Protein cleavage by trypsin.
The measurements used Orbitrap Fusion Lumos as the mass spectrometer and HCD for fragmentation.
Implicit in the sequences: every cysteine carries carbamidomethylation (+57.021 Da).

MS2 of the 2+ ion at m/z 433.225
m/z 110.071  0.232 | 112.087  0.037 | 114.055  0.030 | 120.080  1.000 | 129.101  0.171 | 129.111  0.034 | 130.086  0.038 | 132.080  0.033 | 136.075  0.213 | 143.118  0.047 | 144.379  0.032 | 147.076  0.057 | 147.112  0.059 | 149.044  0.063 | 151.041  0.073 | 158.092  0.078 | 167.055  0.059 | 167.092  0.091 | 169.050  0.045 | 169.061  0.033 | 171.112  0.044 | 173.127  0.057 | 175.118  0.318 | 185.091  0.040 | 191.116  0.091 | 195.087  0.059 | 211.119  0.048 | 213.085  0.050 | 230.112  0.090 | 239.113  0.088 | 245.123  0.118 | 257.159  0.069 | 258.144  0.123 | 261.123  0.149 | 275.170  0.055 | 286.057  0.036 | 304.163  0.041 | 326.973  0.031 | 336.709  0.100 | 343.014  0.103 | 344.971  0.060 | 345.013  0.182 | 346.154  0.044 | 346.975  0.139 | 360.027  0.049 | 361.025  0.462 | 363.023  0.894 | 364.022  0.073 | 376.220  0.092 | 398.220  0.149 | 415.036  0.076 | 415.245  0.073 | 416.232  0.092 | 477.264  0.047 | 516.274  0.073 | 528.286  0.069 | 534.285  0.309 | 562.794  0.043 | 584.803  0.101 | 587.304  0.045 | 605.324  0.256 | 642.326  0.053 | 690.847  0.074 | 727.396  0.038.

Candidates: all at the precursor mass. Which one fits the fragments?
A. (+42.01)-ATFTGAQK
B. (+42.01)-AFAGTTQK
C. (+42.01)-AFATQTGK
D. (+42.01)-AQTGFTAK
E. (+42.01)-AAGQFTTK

B. Ion types: b and y; matched: 3 for A, 8 for B, 5 for C, 2 for D and 3 for E.

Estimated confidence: very strong, 99%
Interpreted peaks: y1+ at 147.11 | y2+ at 275.17 | y3+ at 376.22 | y4+ at 477.26 | y5+ at 534.29 | y6+ at 605.32 | b1+ at 114.06 | b2+ at 261.12 | y1-H2O+ at 129.10 | y1-NH3+ at 130.09 | y2-H2O+ at 257.16 | y2-NH3+ at 258.14 | y5-H2O+ at 516.27 | a3+ at 304.16 | internal AGT at 230.11 | F immonium at 120.08